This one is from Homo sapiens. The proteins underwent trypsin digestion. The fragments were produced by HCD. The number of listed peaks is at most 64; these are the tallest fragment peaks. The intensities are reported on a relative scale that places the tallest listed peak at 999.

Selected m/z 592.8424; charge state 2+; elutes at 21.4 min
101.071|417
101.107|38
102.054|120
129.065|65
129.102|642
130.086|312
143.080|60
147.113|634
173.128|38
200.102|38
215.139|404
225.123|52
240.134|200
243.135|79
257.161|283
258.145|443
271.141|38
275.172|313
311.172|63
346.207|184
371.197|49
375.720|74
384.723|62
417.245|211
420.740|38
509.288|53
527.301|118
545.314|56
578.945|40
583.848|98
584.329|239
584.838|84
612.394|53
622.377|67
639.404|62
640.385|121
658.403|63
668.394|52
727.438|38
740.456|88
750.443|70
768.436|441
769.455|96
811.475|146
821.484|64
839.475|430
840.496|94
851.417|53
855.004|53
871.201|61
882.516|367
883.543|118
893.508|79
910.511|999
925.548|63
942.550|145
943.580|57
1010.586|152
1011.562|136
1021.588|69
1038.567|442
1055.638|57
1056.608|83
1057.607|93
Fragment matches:
- b8+, 910.511
- y1-H2O+, 129.102
- y1+, 147.113
- y2-NH3+, 258.145
- b9+, 1038.567
- b6+, 768.436
- b7+, 839.475
- immonium Q, 101.071
- a2+, 215.139
- a8+, 882.516
- y2+, 275.172
- y1-NH3+, 130.086
- y2-H2O+, 257.161
- prec-NH3++, 584.329
- y4+, 417.245
- y3+, 346.207
- a7+, 811.475
- y8+, 942.550
- b5+, 640.385
- a1+, 102.054
- b4+, 527.301
- b2+, 243.135
- b6-H2O++, 375.720
- b5-H2O+, 622.377
- b6++, 384.723
- internal AA, 143.080
- y9+, 1055.638
- y5+, 545.314
- b4-H2O+, 509.288
- b2-H2O+, 225.123
- b3+, 371.197
- internal QAA, 271.141
- immonium K, 101.107
- internal QA, 200.102
Top candidate: ELQRLQAAQK 0.99
Elemental formula: C50H89N17O16
Share of listed intensity explained: 78%
Organism: Homo sapiens
Measured neutral mass: 1183.670 Da
Order not shown by the fragments: none